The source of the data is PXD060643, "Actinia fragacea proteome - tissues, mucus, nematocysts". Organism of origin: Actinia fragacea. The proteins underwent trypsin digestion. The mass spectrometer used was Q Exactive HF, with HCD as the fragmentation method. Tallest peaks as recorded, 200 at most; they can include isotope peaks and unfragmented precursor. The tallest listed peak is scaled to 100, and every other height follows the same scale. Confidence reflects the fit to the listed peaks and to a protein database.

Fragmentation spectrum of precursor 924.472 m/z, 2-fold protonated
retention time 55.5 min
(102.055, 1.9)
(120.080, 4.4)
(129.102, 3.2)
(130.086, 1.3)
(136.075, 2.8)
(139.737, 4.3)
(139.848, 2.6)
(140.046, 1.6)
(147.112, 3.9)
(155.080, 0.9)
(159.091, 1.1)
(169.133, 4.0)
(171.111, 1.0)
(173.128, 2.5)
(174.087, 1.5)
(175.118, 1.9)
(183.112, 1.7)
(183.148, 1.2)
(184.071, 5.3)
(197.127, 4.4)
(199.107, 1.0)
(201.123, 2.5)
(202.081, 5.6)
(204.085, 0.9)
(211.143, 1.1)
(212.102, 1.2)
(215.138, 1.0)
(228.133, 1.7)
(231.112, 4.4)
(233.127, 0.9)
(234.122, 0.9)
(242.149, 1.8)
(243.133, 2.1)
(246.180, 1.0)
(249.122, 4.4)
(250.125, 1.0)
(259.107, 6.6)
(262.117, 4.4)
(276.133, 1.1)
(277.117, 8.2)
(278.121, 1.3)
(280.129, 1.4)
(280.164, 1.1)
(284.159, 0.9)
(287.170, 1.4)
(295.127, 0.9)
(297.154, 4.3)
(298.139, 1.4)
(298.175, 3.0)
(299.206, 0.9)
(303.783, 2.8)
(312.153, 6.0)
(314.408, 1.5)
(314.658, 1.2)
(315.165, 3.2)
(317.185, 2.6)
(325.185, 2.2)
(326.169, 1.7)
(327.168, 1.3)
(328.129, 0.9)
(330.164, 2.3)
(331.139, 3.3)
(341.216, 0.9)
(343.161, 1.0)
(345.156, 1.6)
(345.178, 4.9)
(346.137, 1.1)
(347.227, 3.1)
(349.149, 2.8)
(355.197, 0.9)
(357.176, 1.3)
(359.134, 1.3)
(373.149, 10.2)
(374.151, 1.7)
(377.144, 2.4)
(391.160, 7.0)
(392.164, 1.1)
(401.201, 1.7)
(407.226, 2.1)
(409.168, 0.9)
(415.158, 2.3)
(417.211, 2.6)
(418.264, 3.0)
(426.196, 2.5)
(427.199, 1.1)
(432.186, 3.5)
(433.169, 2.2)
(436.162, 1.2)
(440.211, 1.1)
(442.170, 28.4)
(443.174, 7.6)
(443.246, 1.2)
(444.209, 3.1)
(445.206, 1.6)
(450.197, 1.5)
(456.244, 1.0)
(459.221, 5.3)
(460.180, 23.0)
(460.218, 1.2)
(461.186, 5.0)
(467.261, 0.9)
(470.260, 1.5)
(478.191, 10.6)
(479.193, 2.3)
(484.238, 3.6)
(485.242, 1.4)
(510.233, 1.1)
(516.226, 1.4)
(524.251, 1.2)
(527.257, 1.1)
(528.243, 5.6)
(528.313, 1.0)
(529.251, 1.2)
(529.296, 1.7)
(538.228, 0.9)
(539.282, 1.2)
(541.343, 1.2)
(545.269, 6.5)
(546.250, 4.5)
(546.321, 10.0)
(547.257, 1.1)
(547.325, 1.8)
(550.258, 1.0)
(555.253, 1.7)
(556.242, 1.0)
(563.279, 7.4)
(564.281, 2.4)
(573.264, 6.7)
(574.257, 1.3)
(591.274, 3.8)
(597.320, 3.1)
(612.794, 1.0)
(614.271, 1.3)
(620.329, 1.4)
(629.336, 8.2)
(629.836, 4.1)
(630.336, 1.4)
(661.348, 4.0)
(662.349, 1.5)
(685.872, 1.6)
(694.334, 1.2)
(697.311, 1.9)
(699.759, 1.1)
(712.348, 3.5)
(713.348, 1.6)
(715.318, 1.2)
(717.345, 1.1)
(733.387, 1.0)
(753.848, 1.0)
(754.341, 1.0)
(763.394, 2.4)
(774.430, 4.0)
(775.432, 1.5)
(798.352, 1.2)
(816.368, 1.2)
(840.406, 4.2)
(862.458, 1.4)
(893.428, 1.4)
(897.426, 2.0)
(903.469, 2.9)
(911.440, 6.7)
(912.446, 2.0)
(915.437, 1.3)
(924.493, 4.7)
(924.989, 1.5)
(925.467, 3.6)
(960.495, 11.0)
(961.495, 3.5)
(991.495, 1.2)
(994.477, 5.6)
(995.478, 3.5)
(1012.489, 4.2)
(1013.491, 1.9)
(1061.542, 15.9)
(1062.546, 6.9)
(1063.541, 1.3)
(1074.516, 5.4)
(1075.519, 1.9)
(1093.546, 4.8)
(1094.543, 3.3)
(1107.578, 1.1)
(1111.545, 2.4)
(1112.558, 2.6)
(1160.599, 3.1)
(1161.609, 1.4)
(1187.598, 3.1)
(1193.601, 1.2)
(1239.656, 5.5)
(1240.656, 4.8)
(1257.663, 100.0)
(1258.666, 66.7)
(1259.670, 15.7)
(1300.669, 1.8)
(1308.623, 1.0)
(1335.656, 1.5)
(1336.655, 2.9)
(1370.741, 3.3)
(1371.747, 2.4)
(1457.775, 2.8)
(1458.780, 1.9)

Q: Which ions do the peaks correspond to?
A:
y(12)	1257.663
y(12) iso1	1258.666
b(4)-18	460.180
y(10)	1061.542
y(12) iso2	1259.670
y(9)	960.495
b(4)	478.191
b(3)-18	373.149
y(5)	546.321
y(12)^2	629.336
b(2)	277.117
a(5)	563.279
b(3)	391.160
y(10) iso1	1062.546
b(5)-18	573.264
b(2)-18	259.107
int(NS)	202.081
y(12)-18	1239.656
int(NS-18)	184.071
b(4)-18 iso1	461.186
y(12)-18 iso1	1240.656
imm(F)	120.080
int(FN)	262.117
int(PV)	197.127
a(2)	249.122
int(NSL-18)	297.154
y(12)^2 iso1	629.836
y(6)	661.348
int(PV-28)	169.133
y(7)	774.430
y(1)	147.112
b(5)	591.274
int(PVTGE)	484.238
y(9) iso1	961.495
int(FNS-18)	331.139
y(13)	1370.741
y(1)-18	129.102
int(NSL)	315.165
b(11)	1187.598
y(3)	347.227
int(PVTGEL)	597.320
y(4)	418.264
int(SLP)	298.175
y(8)	903.469
y(14)	1457.775
int(FNS)	349.149
int(SL-28)	173.128
int(SL)	201.123
a(5) iso1	564.281
y(13) iso1	1371.747
b(4) iso1	479.193
int(EL)	243.133
y(14) iso1	1458.780
a(1)	102.055
y(5) iso1	547.325
y(5)-17	529.296
int(TGEL)	401.201
b(3)-18 iso1	374.151
int(SL-18)	183.112
y(13)^2	685.872
y(7) iso1	775.432
a(4)	450.197
int(NS-28)	174.087
y(6) iso1	662.349
y(12)^2 iso2	630.336
y(12)-18^2	620.329
int(PVTGE) iso1	485.242
y(10) iso2	1063.541
b(2) iso1	278.121
int(LDQ)	357.176
y(1)-17	130.086
int(LP-28)	183.148
int(SLP-18)	280.164
int(LP)	211.143
b(3) iso1	392.164
int(EL-28)	215.138
a(2) iso1	250.125
y(5)-18	528.313
y(2)	246.180
int(FN-28)	234.122
int(PVTG)	355.197

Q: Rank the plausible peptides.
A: EFNSLPVTGELDQATVK (prob. 0.99)

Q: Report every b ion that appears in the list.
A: b2, b3, b4, b5 and b11.

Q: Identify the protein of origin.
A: 50 kDa hatching enzyme-like (LOC116286565, A0A6P8GZR6, Actinia tenebrosa), residues 53 to 69 (shared; other genes: 1).

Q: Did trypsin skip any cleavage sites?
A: Zero missed sites.

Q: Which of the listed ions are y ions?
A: y1, y2, y3, y4, y5, y6, y7, y8, y9, y10, y12, y13 and y14.